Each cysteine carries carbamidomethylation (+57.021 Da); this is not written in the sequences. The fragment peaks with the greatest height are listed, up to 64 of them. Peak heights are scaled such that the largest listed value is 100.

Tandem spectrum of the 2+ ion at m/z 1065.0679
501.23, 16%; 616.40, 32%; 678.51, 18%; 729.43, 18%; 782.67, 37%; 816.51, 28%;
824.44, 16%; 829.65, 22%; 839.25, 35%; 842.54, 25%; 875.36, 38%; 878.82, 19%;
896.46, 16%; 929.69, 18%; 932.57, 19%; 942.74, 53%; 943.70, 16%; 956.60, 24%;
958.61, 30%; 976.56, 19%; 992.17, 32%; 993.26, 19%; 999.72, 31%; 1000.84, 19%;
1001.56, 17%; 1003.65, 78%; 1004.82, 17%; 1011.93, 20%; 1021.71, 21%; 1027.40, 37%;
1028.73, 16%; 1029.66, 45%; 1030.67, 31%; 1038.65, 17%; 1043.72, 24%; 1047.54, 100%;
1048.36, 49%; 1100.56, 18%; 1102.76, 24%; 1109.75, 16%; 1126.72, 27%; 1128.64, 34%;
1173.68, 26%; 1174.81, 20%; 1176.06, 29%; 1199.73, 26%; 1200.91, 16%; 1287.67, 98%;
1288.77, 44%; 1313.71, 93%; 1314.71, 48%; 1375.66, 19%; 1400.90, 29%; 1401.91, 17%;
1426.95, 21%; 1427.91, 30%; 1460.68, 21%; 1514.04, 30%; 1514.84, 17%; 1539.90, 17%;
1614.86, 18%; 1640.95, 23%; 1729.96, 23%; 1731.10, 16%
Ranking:
  (+26.02)-MNKTDLINAVAEQADLTKK (30%)
Neutral mass: 2128.121 Da
Labelled peaks:
501.23, 16% (b4); 616.40, 32% (b5); 678.51, 18% (?); 729.43, 18% (b6); 782.67, 37% (?); 816.51, 28% (?);
824.44, 16% (b7-H2O); 829.65, 22% (?); 839.25, 35% (?); 842.54, 25% (b7); 875.36, 38% (?); 878.82, 19% (?);
896.46, 16% (?); 929.69, 18% (y17++); 932.57, 19% (y8); 942.74, 53% (?); 943.70, 16% (?); 956.60, 24% (b8);
958.61, 30% (?); 976.56, 19% (?); 992.17, 32% (b18++); 993.26, 19% (?); 999.72, 31% (?); 1000.84, 19% (?);
1001.56, 17% (?); 1003.65, 78% (y9); 1004.82, 17% (y9 isotope); 1011.93, 20% (?); 1021.71, 21% (?); 1027.40, 37% (?);
1028.73, 16% (?); 1029.66, 45% (?); 1030.67, 31% (?); 1038.65, 17% (?); 1043.72, 24% (?); 1047.54, 100% (?);
1048.36, 49% (?); 1100.56, 18% (?); 1102.76, 24% (y10); 1109.75, 16% (b10-NH3); 1126.72, 27% (b10); 1128.64, 34% (?);
1173.68, 26% (y11); 1174.81, 20% (y11 isotope); 1176.06, 29% (?); 1199.73, 26% (?); 1200.91, 16% (?); 1287.67, 98% (y12);
1288.77, 44% (y12 isotope); 1313.71, 93% (?); 1314.71, 48% (?); 1375.66, 19% (?); 1400.90, 29% (y13); 1401.91, 17% (y13 isotope);
1426.95, 21% (?); 1427.91, 30% (?); 1460.68, 21% (?); 1514.04, 30% (y14); 1514.84, 17% (y14 isotope); 1539.90, 17% (?);
1614.86, 18% (?); 1640.95, 23% (b15); 1729.96, 23% (y16); 1731.10, 16% (y16 isotope)

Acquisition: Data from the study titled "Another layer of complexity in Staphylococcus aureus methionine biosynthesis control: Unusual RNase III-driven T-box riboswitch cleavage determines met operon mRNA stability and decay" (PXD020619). This sample is of Staphylococcus aureus subsp. aureus str. Newman origin. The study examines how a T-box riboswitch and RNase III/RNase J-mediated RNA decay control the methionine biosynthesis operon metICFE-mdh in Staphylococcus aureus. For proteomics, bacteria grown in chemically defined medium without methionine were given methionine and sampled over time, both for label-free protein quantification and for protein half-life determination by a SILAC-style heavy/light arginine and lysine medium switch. Digestion enzyme: trypsin. Frag. method: CID. Low-resolution MS/MS; allow 0.5 m/z on fragment masses.